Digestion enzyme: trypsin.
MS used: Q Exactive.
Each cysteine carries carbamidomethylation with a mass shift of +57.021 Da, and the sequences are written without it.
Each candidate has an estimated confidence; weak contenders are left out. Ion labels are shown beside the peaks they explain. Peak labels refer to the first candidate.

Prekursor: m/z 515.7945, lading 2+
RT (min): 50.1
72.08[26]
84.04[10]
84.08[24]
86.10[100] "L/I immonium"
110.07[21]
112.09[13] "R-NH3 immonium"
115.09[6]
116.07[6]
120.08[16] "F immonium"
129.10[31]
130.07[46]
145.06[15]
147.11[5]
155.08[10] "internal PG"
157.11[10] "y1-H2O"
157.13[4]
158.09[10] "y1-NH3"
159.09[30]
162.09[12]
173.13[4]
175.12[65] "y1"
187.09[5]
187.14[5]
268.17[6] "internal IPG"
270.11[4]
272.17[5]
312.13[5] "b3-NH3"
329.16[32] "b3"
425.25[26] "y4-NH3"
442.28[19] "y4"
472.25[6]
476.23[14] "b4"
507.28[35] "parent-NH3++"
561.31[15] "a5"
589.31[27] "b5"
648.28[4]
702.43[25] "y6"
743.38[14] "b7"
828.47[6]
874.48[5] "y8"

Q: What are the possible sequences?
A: RGDFIPGLR 99%

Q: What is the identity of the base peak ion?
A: Peak at m/z 86.10, assigned L/I immonium: the immonium ion of leucine or isoleucine.

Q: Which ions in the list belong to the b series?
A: b3, b4, b5 and b7.

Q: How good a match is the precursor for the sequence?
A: Expected m/z 515.7933; deviation +2.4 ppm.

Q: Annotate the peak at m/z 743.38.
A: That's b7 at m/z 743.38, in other words the first 7 residues (RGDFIPG), charge 1+.